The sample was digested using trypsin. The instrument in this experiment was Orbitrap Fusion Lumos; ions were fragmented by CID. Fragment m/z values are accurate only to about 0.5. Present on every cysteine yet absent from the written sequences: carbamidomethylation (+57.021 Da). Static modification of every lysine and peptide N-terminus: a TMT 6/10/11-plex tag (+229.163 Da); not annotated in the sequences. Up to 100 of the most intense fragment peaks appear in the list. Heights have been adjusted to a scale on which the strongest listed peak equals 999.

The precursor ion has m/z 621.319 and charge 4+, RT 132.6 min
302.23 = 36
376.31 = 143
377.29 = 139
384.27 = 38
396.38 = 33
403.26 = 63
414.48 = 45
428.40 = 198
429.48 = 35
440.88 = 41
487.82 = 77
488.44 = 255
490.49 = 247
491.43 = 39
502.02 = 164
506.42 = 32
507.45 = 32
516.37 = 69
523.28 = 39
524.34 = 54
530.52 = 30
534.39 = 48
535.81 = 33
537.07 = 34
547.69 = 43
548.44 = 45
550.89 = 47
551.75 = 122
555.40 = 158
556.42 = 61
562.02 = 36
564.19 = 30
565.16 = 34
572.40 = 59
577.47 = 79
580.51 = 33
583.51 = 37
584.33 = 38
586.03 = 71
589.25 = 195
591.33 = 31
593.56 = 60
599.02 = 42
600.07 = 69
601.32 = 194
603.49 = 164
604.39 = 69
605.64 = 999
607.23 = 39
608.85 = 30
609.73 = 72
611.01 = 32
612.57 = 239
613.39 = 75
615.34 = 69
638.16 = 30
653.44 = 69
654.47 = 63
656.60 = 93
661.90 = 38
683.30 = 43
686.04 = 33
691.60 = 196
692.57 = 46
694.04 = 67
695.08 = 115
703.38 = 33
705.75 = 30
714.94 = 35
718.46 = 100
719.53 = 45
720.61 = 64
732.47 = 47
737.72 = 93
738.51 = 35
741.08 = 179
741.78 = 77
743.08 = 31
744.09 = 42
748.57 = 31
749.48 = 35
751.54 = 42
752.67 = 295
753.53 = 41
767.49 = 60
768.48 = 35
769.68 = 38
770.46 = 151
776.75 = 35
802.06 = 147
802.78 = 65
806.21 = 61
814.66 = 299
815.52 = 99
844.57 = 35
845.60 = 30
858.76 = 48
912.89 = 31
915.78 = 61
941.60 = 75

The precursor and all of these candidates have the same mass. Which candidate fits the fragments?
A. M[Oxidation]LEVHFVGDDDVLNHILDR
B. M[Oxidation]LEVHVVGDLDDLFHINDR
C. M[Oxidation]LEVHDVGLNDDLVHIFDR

A - M[Oxidation]LEVHFVGDDDVLNHILDR.

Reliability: 99%
Peak labels:
  403.26 y3
  428.40 b5++
  490.49 b2 or y8++
  502.02 b6++
  516.37 y4
  551.75 b7++
  589.25 y15+++
  601.32 b3-H2O
  605.64 y10++
  653.44 y5
  656.60 b15+++
  691.60 y12++
  695.08 b10++
  718.46 b4
  719.53 b4 13C
  741.08 y13++
  752.67 b11++
  767.49 y6
  768.48 y6 13C
  770.46 b18+++
  802.06 b12++
  814.66 y14++